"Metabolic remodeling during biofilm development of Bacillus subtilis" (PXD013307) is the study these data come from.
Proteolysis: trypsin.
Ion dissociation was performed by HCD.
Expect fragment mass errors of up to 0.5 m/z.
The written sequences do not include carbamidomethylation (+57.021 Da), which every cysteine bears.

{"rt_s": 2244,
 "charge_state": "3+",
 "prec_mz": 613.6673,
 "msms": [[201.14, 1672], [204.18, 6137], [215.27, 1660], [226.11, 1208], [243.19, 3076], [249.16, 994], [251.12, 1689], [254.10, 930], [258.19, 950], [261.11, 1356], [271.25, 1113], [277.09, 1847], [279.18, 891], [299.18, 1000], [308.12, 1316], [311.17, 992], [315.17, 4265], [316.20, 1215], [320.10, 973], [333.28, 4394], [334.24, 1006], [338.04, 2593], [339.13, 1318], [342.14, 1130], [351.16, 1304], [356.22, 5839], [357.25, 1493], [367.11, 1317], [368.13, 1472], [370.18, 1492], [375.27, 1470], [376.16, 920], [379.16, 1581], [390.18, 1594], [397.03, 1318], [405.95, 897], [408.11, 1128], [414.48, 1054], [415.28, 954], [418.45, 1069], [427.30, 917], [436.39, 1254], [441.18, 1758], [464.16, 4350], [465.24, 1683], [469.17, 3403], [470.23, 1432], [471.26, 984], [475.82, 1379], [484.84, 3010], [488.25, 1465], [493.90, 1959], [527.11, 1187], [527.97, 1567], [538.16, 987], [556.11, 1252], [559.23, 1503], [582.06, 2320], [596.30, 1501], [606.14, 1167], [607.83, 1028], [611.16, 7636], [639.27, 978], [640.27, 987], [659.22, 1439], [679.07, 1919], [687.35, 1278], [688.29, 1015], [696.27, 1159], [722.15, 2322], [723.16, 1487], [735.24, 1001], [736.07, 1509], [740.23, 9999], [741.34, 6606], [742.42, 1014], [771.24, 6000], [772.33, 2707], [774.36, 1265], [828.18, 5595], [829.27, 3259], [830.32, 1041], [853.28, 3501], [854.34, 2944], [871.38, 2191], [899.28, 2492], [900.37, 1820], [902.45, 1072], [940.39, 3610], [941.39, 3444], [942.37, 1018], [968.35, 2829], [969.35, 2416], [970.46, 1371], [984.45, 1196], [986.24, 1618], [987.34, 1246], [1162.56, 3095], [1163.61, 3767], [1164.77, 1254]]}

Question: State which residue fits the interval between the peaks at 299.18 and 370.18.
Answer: The two peaks differ by 71.00; this matches alanine (A), residue mass 71.04.

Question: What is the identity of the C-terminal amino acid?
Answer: Arginine (R).

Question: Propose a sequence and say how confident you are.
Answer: GGALALGHPYGASGAALVTR
Confidence: almost certain, 99%
Other contenders: none close

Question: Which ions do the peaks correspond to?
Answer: 258.19 y2-18 | 299.18 b4 | 370.18 b5 | 375.27 y3 | 469.17 b10^2 | 488.25 y4 | 559.23 y5 | 582.06 y12^2 | 607.83 parent-18^3 | 679.07 y14^2 | 687.35 y7 | 771.24 y16^2 | 774.36 y8 or b9 | 902.45 y10 | 1162.56 y12